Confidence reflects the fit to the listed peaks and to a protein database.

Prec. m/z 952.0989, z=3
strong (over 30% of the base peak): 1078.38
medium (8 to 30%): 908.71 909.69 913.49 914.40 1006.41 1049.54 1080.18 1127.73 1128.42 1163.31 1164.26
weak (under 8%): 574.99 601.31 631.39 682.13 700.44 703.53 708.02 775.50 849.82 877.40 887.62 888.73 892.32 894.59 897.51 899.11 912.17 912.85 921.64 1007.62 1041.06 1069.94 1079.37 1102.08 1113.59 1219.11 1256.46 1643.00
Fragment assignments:
631.39: y7
877.40: y19^2+
912.85: y20^2+
1006.41: y22^2+
1049.54: y23^2+
1078.38: y24^2+
1127.73: y25^2+
1163.31: y26^2+
601.31: b8
Best candidate: DGGGGGEAVGSGEAGGVQGGRDVPAEPADGSGK - fairly high
Chemical formula: C113H180N38O49; Cleavages seen: 8 of 32; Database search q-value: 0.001; Order not shown by the fragments: D1-E7, G12-E13, G15-E26, P27-K33

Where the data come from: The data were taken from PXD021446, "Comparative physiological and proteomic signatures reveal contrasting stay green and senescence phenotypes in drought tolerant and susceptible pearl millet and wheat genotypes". Organisms in this study: Triticum aestivum and [Pennisetum] glaucum subsp. monodii. The sample: extract: total protein, SDS-PAGE pre-fractionated, in-gel tryptic digest. The digesting enzyme was trypsin. Fragmentation by CID; spectra measured on LTQ Orbitrap Elite. Expect fragment mass errors of up to 0.5 m/z.